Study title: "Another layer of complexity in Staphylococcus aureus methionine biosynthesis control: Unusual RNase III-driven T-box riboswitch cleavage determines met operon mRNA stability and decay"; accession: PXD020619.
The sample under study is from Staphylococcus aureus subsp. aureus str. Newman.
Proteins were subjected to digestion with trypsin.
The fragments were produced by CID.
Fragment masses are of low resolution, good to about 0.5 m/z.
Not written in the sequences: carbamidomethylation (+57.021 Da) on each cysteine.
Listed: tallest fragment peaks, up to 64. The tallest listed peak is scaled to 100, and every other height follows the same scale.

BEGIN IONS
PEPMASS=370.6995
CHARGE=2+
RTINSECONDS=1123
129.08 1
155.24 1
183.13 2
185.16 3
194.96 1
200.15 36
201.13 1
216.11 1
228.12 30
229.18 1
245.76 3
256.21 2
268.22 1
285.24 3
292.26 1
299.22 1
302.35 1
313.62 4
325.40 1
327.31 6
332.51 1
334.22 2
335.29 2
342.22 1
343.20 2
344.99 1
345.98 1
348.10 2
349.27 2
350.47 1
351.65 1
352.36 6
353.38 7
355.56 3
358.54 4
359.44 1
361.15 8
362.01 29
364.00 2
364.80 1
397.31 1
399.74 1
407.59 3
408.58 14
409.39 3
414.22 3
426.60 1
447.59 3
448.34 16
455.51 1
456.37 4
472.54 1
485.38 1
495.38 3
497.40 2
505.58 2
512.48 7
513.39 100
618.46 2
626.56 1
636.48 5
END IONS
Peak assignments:
  185.16 y1
  327.31 y3
  456.37 y4
  513.39 y5
  228.12 b2
  285.24 b3
  414.22 b4
  495.38 y5-H2O
  200.15 a2
  362.01 p-H2O++
Best hit: NLGEAAR[+10.0083] - secure
Modifications: a heavy SILAC label on R7; Theoretical neutral mass: 739.3852 Da; Precursor mass error: -1.0 ppm; Intensity explained: 61%; Bonds covered: 4 of 6; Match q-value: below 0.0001; Protein match: Pyridoxal 5'-phosphate synthase subunit PdxS (pdxS, A6QEH1); Residues: 132-138; Species: Staphylococcus aureus